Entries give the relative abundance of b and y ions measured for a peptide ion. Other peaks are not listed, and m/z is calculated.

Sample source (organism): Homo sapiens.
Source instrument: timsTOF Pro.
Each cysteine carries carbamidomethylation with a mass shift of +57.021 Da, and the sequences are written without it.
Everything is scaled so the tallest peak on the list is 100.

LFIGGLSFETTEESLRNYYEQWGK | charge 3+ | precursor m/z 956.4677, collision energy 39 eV
(261.160,100) b(2) / (601.371,78) b(6) / (1134.016,53) y(18)++ / (487.224,49) y(7)++ / (374.244,47) b(3) / (1247.580,46) y(21)++ / (1016.966,44) y(16)++ / (1090.500,42) y(17)++ / (722.354,37) y(11)++ / (431.265,34) b(4)
(518.272,33) y(4) / (1190.558,31) y(19)++ / (1377.656,31) y(23)++ / (1304.122,30) y(22)++ / (204.134,29) y(2) / (1219.069,27) y(20)++ / (851.397,27) y(13)++ / (488.287,26) b(5) / (1087.484,26) y(8) / (952.445,22) y(15)++
(835.471,20) b(8) / (1065.562,18) b(10) / (810.378,18) y(6) / (688.403,18) b(7)

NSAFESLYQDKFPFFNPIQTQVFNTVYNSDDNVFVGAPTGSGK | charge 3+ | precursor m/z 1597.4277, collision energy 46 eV
(546.288,100) y(6) / (773.415,86) y(9) / (674.347,63) y(8) / (912.410,63) b(8) / (1363.649,60) y(14) / (617.325,51) y(7)

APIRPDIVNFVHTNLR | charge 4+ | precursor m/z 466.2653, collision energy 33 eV
(320.680,100) y(5)++ / (640.353,66) y(5) / (503.294,58) y(4) / (1000.532,58) y(8) / (790.936,55) y(13)++ / (402.246,52) y(3) / (886.489,48) y(7) / (862.515,31) b(8) / (650.362,30) b(6) / (763.446,29) b(7)
(739.421,6) y(6)

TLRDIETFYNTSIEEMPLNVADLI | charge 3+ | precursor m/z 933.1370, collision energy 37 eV
(627.312,100) b(10)++ / (677.836,85) b(11)++ / (570.290,76) b(9)++ / (854.498,72) y(8) / (721.352,71) b(12)++ / (842.415,63) b(14)++ / (599.351,62) b(5) / (1277.113,59) b(22)++ / (985.539,58) y(9) / (644.361,57) y(6)
(728.394,56) b(6) / (829.441,48) b(7) / (371.240,45) b(3) / (976.510,44) b(8) / (1114.581,44) y(10) / (1184.080,41) b(20)++ / (777.894,41) b(13)++ / (972.456,41) b(16)++ / (360.213,38) y(3) / (486.267,38) b(4)
(530.318,38) y(5) / (431.250,38) y(4) / (1020.983,35) b(17)++ / (1139.573,34) b(9) / (1134.546,33) b(19)++ / (906.936,33) b(15)++ / (1243.624,31) y(11) / (1219.599,27) b(21)++ / (1443.740,26) y(13) / (1253.616,24) b(10)
(1354.664,21) b(11) / (1441.696,20) b(12) / (245.186,19) y(2) / (1077.525,5) b(18)++ / (1356.708,5) y(12)

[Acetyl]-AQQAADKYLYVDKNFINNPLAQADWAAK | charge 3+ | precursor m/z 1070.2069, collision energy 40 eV
(1070.563,100) y(10) / (899.444,31) b(15)++ / (242.114,29) b(2) / (1008.021,27) y(18)++ / (860.426,27) y(8) / (475.266,23) y(4) / (1384.706,23) y(24)++ / (900.973,21) y(16)++ / (825.910,21) b(14)++ / (1175.097,21) b(20)++
(627.273,19) b(6) / (836.926,18) y(15)++ / (1031.516,18) b(9) / (441.209,17) b(4) / (1274.645,16) b(22)++ / (535.785,16) y(10)++ / (1293.647,16) b(11) / (1420.224,15) y(25)++ / (955.986,15) b(16)++ / (1184.606,14) y(11)
(958.487,14) y(17)++ / (973.510,13) y(9) / (512.246,13) b(5) / (1013.007,13) b(17)++ / (1672.844,13) y(15) / (789.389,12) y(7) / (218.150,12) y(2) / (1298.649,11) y(12) / (1496.235,10) b(26)++ / (661.330,10) y(6)
(918.432,9) b(8) / (1210.616,9) b(21)++ / (1070.029,8) b(18)++ / (590.293,8) y(5) / (370.172,5) b(3) / (1367.677,5) b(24)++ / (647.327,4) b(11)++ / (1194.579,2) b(10)

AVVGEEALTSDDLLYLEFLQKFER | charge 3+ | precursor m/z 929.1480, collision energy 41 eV
(870.457,100) b(9) / (1009.017,100) y(16)++ / (1258.631,74) y(21)++ / (579.325,68) y(4) / (327.203,67) b(4) / (799.951,67) y(12)++ / (743.409,64) y(11)++ / (1308.166,63) y(22)++ / (686.867,60) y(10)++ / (1372.726,58) y(10)
(270.181,57) b(3) / (1165.599,56) y(19)++ / (769.409,55) b(8) / (914.978,55) y(14)++ / (585.288,53) b(6) / (656.325,49) b(7) / (820.468,48) y(6) / (1168.107,44) b(21)++ / (1101.078,40) y(18)++ / (1230.121,39) y(20)++
(451.230,38) y(3) / (456.245,37) b(5) / (707.383,37) y(5) / (354.195,35) y(5)++ / (1072.516,35) b(11) / (967.536,28) y(7) / (958.494,27) y(15)++ / (1096.579,11) y(8) / (1065.560,7) y(17)++

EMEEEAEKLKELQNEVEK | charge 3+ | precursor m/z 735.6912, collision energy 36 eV
(908.470,100) y(15)++ / (730.353,95) b(12)++ / (558.798,87) y(9)++ / (618.309,83) y(5) / (779.428,65) y(13)++ / (915.925,64) b(15)++ / (519.176,59) b(4) / (972.992,58) y(16)++ / (746.368,53) y(6) / (859.452,47) y(7)
(375.224,45) y(3) / (988.495,42) y(8) / (843.949,41) y(14)++ / (1229.674,30) y(10) / (1557.848,8) y(13)

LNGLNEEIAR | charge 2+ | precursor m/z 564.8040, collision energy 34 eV
(228.134,100) b(2) / (731.368,91) y(6) / (844.452,87) y(7) / (901.474,84) y(8) / (488.283,67) y(4) / (883.452,48) b(8) / (617.325,40) y(5) / (1015.517,38) y(9) / (359.240,30) y(3) / (285.156,16) b(3)

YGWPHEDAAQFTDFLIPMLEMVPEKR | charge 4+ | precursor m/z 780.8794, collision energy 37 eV
(671.865,100) y(11)++ / (514.217,81) b(9)++ / (478.698,70) b(8)++ / (759.818,70) b(13)++ / (578.246,58) b(10)++ / (888.461,54) y(7) / (1155.485,54) b(10) / (983.512,48) y(16)++ / (909.978,47) y(15)++ / (407.171,45) b(3)
(566.796,43) y(9)++ / (759.418,41) y(6) / (529.309,39) y(4) / (885.353,39) b(7) / (1229.638,39) y(10) / (615.323,35) y(10)++ / (956.390,34) b(8) / (946.436,34) b(16)++ / (1001.545,29) y(8) / (1027.427,27) b(9)
(628.378,26) y(5) / (859.454,22) y(14)++ / (641.283,13) b(5) / (1403.601,11) b(12) / (432.257,5) y(3)